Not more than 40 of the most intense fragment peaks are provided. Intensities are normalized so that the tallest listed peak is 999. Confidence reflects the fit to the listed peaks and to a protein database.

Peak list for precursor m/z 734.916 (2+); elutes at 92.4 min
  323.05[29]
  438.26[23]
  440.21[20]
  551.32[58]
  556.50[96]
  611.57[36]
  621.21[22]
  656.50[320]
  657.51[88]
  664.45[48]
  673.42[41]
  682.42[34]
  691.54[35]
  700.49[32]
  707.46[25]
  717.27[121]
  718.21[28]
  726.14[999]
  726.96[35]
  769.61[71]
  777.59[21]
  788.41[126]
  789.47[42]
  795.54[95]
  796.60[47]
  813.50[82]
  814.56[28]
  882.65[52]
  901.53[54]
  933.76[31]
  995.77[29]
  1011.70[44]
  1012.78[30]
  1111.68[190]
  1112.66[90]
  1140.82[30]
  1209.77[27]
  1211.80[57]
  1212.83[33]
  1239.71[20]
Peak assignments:
656.50	y6
769.61	y7 +I
882.65	y8 +L
1011.70	y9 +E
1140.82	y10 +E
1211.80	y11 +A
700.49	b6
813.50	b7 +I
1209.77	b11
440.21	b4-H2O
682.42	b6-H2O
795.54	b7-H2O
726.14	prec-H2O^2
657.51	y6 M+1
814.56	b7 M+1
1012.78	y9 M+1
1212.83	y11 M+1
Shortlist: {"EKAEELIPGIELK": 0.99}
Molecular formula: C66H113N15O22; Share of listed intensity explained: 62%; Protein: Type II restriction enzyme BsuMI component YdiR (ydiR, O35025); Protein positions: 150-162; Taxon: Bacillus subtilis; Observed mass: 1467.817 Da; Order taken from the database: E1-K2, P8-E11, L12-K13

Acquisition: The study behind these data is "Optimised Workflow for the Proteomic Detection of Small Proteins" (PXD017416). The sample originates from Bacillus subtilis subsp. subtilis str. 168. Recorded for this sample: strain: 168 trp+; material: cells; extract: trypsin digest; method: LTQ Orbitrap Elite, CID. Digestion was done with trypsin. Fragmentation mode: CID. Fragments were measured at unit resolution, so match them within 0.5 m/z.